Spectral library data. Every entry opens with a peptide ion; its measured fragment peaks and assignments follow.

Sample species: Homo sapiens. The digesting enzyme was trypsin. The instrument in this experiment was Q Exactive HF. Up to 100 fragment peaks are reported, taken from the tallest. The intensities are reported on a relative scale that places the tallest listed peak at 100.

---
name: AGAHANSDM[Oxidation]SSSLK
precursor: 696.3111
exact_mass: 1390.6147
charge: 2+
peak_mz: [1101.754, 1088.831, 1055.447, 991.463, 984.429, 934.393, 920.436, 874.361, 687.325, 679.322, 675.334, 664.320, 655.804, 635.320, 600.378, 596.771, 564.766, 546.747, 457.252, 456.258, 436.172, 408.197, 380.204, 358.097, 347.231, 337.161, 309.166, 305.977, 260.197, 209.104, 186.587, 175.119, 157.689, 147.113, 138.169, 130.086, 129.102, 128.597, 113.723, 110.079, 110.072]
I: [10, 12, 20, 41, 14, 11, 14, 10, 19, 10, 13, 69, 10, 12, 11, 12, 44, 10, 30, 81, 14, 19, 14, 10, 17, 44, 61, 19, 11, 14, 9, 20, 8, 57, 9, 21, 100, 9, 9, 10, 69]
annotation: [null, null, "y10", "y10-CH4SO", "y9", null, "y9-CH4SO", null, null, null, null, null, null, null, null, "y11 2+", "y11-CH4SO 2+", null, null, null, "b9 2+", "b5", "a5", null, "y3", "b4", "a4", null, "y2", null, null, null, null, "y1", null, "y1-NH3", "y1-H2O", null, null, null, "Imm-H"]
Probability: 90%

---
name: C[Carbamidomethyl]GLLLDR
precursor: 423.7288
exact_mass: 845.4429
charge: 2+
peak_mz: [749.390, 686.424, 635.349, 629.394, 615.354, 522.268, 516.315, 403.231, 331.521, 331.143, 247.646, 218.059, 212.103, 208.395, 190.064, 185.090, 175.119, 136.076, 133.044, 130.086, 129.102, 127.051, 120.082, 119.996, 110.072, 103.081]
I: [17, 41, 11, 44, 10, 49, 81, 70, 10, 20, 14, 56, 22, 20, 11, 10, 100, 38, 16, 14, 19, 11, 31, 10, 24, 17]
annotation: [null, "y6", null, "y5", null, null, "y4", "y3", null, "b3", null, "b2", null, null, "a2", null, "y1", null, "a1", null, null, null, null, null, null, null]
Probability: 99%

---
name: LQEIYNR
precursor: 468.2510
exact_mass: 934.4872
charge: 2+
peak_mz: [822.405, 805.382, 694.350, 633.335, 565.310, 452.223, 402.704, 306.023, 289.161, 272.136, 242.149, 239.191, 225.124, 208.950, 201.121, 197.129, 196.738, 175.120, 172.925, 151.444, 136.076, 134.644, 131.118, 129.102, 114.310, 110.072]
I: [8, 14, 100, 8, 46, 30, 27, 16, 9, 10, 9, 7, 11, 12, 8, 7, 7, 41, 8, 7, 38, 8, 41, 41, 7, 35]
annotation: ["y6", "y6-NH3", "y5", null, "y4", "y3", "y6-H2O 2+", null, "y2", "y2-NH3", "b2", null, "b2-NH3", null, null, null, null, "y1", null, null, "Imm-Y", null, null, null, null, null]
Probability: 99%

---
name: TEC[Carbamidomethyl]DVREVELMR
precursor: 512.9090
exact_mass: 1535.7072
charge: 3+
peak_mz: [958.180, 752.205, 750.403, 739.364, 718.335, 709.335, 653.814, 647.341, 646.831, 639.327, 589.820, 589.316, 573.800, 568.941, 568.614, 516.286, 504.807, 424.218, 419.243, 392.144, 261.157, 246.181, 231.097, 226.117, 203.121, 203.103, 185.092, 175.118, 169.269, 157.984, 156.150, 147.112, 140.070, 136.075, 133.043, 132.077, 130.086, 129.102, 120.081, 110.071, 102.055]
I: [7, 7, 9, 10, 26, 8, 75, 13, 10, 7, 12, 8, 14, 9, 9, 88, 9, 11, 13, 8, 10, 15, 16, 10, 8, 49, 11, 39, 7, 7, 7, 42, 15, 9, 15, 14, 15, 100, 31, 9, 8]
annotation: [null, null, null, null, "y11 2+", "y11-H2O 2+", "y10 2+", null, null, null, null, null, "y9 2+", null, null, "y8 2+", null, null, "y3", null, null, null, "b2", null, null, "a2", null, "y1", null, null, null, null, null, null, "Imm-C(cam)", null, null, null, null, null, "Imm-E"]
Probability: 99%